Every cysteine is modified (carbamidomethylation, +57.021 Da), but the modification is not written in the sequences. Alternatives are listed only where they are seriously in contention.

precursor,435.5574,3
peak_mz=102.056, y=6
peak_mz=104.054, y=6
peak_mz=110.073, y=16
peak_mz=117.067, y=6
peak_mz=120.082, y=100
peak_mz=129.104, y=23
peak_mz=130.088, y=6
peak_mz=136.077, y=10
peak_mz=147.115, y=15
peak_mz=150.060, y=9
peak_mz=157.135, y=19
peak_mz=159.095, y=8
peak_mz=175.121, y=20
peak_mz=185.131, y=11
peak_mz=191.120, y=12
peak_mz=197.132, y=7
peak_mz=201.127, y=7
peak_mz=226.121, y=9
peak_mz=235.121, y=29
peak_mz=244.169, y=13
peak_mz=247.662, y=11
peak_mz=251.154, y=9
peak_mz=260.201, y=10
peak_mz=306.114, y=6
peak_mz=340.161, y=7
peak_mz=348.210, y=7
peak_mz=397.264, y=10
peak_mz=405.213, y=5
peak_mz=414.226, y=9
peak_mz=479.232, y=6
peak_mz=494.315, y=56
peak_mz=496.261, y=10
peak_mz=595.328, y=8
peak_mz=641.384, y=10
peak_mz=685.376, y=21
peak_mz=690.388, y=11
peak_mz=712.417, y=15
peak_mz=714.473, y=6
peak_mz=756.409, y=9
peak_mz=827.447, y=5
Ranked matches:
1) SGFWHSSLIDR | 40%
Interpreted peaks:
  110.073 imm H
  117.067 a2
  120.082 imm F
  175.121 y1
  405.213 y7-H2O++
  414.226 y7++
  690.388 y6
  827.447 y7

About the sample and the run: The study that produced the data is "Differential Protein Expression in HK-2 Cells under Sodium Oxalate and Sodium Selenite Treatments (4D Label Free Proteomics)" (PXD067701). The material is from Homo sapiens. Enzymatic digestion was performed using trypsin. MS instrument: Q Exactive | fragmentation: HCD.